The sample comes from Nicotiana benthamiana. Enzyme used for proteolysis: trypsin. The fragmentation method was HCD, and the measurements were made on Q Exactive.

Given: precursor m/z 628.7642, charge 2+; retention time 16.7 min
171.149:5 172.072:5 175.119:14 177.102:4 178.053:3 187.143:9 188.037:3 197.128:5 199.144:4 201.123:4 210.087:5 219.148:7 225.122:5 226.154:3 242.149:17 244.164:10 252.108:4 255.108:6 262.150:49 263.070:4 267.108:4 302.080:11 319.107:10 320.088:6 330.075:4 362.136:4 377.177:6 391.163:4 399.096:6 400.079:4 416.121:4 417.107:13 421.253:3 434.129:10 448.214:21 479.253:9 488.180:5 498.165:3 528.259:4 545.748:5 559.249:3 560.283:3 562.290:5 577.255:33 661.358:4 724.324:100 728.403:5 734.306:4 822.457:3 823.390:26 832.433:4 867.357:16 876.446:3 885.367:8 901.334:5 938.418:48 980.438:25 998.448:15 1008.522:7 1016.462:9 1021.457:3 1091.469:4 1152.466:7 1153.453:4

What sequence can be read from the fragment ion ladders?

Neutral precursor mass: 1255.514 Da, from m/z 628.7642 at charge 2+.

The y ions, taken from the C-terminus, build up from water plus a proton (19.018):
y1 175.119: +156.101 = R
y2 262.150: +87.031 = S
y3 377.177: +115.027 = D
y4 448.214: +71.037 = A
y5 577.255: +129.041 = E
y6 724.324: +147.069 = F
y7 823.390: +99.066 = V
y8 938.418: +115.028 = D
Remainder from the last y ion to MH+: 318.10 = a stretch of undetermined residues

b ions read from the N-terminal end; the starting point is a proton (1.007):
b2 172.072: +171.065 = a gap that fits G + N (order open)
b3 319.107: +147.035 = M(+15.99)
b4 434.129: +115.022 = D

Partial sequence: <171.065>M(ox)DVFEADSR.

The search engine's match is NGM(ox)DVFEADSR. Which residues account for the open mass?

171.065: NG, 171.064 by calculation
Peptide mass: 1255.514 Da (calculated).

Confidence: firm
Marked peaks:
mz,ion
175.119,y_1
262.150,y_2
377.177,y_3
448.214,y_4
577.255,y_5
724.324,y_6
823.390,y_7
938.418,y_8
172.072,b_2
319.107,b_3
434.129,b_4
559.249,y_5-H2O
1021.457,y_9-CH4SO
255.108,b_3-CH4SO
302.080,b_3-NH3
416.121,b_4-H2O
417.107,b_4-NH3
263.070,int(M(ox)D)
320.088,int(GM(ox)D)
362.136,int(M(ox)DV)